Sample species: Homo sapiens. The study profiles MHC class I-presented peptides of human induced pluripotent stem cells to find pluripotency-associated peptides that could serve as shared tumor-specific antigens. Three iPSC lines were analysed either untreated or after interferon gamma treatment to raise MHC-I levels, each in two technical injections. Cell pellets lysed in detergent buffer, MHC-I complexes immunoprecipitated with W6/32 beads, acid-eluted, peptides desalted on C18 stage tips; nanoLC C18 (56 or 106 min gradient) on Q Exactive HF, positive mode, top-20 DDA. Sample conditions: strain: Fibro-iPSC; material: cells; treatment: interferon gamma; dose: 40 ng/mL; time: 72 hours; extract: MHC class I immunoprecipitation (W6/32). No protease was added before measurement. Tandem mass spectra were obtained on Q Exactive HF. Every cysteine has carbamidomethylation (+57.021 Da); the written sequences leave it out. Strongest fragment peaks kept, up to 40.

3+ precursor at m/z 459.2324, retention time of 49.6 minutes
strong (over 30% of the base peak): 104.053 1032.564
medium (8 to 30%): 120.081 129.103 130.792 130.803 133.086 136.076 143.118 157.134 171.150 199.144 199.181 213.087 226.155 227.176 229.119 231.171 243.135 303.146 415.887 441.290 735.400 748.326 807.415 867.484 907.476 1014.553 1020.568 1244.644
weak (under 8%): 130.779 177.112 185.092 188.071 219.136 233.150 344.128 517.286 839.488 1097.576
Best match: MPDPKTFKQHF
Confidence: 0.90
Modifications: none | Calculated monoisotopic mass: 1374.6754 Da | Mass error: -0.1 ppm | Backbone bonds with an ion: 4 of 10 | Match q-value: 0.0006 | Protein match: Zinc finger protein 706 (ZNF706, Q9Y5V0) | Protein positions: 48-58 | Organism: Homo sapiens
Fragment ions:
m/z 104.053: immonium M
m/z 120.081: immonium F
m/z 303.146: y2
m/z 344.128: b3
m/z 807.415: y6
m/z 1014.553: y8-18
m/z 1032.564: y8
m/z 1244.644: y10